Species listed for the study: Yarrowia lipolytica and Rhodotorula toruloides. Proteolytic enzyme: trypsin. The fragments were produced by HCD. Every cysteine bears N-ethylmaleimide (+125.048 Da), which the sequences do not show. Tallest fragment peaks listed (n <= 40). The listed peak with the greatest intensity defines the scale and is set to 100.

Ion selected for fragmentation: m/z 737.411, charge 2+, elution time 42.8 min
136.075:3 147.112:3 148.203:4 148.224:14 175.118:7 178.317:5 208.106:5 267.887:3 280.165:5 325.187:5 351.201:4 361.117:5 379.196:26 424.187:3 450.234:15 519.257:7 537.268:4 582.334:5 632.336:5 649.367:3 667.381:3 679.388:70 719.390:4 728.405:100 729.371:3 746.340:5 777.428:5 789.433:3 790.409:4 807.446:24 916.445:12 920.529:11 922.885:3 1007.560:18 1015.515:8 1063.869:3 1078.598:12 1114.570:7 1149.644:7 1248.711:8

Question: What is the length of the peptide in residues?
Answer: Residues: 15.

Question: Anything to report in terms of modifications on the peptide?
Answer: The answer is no.

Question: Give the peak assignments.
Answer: 175.118 = y1; 208.106 = b2-H2O; 325.187 = b3; 379.196 = b4-NH3; 450.234 = b5-NH3; 537.268 = b6-NH3; 582.334 = y6; 649.367 = b7-H2O; 667.381 = b7; 679.388 = y7; 728.405 = p-H2O^2+; 777.428 = b8-H2O; 807.446 = y8; 920.529 = y9; 1007.560 = y10; 1078.598 = y11; 1149.644 = y12; 1248.711 = y13

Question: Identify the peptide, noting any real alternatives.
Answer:
- QPVAASIQPPPAAAR [99%]

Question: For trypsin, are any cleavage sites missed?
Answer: No site was missed.